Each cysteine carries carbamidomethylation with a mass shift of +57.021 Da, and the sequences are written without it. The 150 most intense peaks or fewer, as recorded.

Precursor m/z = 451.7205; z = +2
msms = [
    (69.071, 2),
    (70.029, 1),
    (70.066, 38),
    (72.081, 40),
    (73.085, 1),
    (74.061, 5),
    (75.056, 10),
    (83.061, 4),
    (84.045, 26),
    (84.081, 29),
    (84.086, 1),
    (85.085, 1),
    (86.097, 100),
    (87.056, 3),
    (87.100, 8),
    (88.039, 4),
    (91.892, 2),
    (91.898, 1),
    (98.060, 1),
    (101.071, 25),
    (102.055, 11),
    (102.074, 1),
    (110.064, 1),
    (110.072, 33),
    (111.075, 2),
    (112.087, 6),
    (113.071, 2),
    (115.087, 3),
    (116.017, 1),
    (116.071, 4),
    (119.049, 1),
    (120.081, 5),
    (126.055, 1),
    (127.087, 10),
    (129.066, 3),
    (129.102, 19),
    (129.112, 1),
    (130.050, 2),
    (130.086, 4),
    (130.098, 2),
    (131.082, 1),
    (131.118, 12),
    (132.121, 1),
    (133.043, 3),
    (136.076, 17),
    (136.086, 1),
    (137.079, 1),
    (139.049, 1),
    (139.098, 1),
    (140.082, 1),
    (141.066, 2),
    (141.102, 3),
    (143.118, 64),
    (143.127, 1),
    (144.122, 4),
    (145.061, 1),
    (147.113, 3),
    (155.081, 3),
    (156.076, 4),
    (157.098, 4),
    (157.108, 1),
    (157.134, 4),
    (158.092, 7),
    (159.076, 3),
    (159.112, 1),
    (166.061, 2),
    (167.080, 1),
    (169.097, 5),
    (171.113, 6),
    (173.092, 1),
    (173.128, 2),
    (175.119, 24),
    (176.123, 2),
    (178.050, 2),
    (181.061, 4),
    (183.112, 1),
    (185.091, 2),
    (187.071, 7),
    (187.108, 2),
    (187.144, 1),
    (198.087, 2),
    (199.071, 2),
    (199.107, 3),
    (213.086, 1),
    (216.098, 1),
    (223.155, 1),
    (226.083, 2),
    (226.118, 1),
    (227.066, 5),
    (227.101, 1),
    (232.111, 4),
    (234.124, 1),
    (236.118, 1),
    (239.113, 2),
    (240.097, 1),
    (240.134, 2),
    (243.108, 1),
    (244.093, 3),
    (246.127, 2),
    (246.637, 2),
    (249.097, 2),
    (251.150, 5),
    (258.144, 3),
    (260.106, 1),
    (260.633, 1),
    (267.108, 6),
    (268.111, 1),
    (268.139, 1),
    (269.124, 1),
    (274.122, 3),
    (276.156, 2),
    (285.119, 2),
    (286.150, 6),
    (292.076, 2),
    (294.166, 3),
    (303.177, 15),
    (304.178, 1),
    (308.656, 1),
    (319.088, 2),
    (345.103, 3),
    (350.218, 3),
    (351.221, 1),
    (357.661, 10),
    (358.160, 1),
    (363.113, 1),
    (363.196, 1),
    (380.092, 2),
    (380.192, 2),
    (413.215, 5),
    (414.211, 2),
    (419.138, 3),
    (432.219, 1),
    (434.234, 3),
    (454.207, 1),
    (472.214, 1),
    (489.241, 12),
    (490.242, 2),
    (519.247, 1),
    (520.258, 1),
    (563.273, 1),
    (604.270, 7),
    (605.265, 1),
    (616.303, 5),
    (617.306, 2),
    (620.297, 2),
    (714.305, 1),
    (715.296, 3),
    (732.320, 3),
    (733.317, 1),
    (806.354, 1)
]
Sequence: GIQDGEQR
Probability correct: 98%
Mods: none
Elemental formula: C35H59N13O15
Calculated monoisotopic mass: 901.4254 Da
Precursor error: +1.2 ppm
Bond coverage: 6 of 7
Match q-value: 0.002
Species: Vicugna pacos
Termini: one end was not made by the enzyme
Matched peaks: 175.12 [y1] | 303.18 [y2] | 432.22 [y3] | 489.24 [y4] | 604.27 [y5] | 732.32 [y6] | 171.11 [b2] | 157.11 [y1-H2O] | 158.09 [y1-NH3] | 286.15 [y2-NH3] | 414.21 [y3-H2O] | 472.21 [y4-NH3] | 236.12 [y4-H2O++] | 715.30 [y6-NH3] | 357.66 [y6-H2O++] | 143.12 [a2] | 84.05 [immonium E-H2O] | 86.10 [immonium L/I] | 88.04 [immonium D] | 101.07 [immonium Q] | 102.06 [immonium E] | 112.09 [immonium R-NH3] | 129.11 [immonium R] | 87.10 [immonium L/I isotope] | 102.07 [immonium Q isotope] | 144.12 [a2 isotope] | 176.12 [y1 isotope] | 304.18 [y2 isotope] | 358.16 [y6-H2O++ isotope] | 490.24 [y4 isotope] | 733.32 [y6 isotope]

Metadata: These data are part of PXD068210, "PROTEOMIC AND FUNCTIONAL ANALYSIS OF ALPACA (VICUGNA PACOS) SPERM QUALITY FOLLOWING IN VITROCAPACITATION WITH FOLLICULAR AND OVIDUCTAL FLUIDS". The sample analysed here came from Vicugna pacos. The study asks how follicular fluid and oviductal fluid from the peri-ovulatory female tract shape alpaca sperm capacitation. Pooled sperm were incubated in Fert-TALP alone or with 20% follicular or oviductal fluid, and sperm function and proteomes were compared. The fluids themselves were also profiled. The runs here are duplicate injections of pooled follicular fluid. Sample details: material: follicular fluid; time: preovulatory (7-9 mm follicles). The digestion used trypsin. Acquisition: HCD on Q Exactive.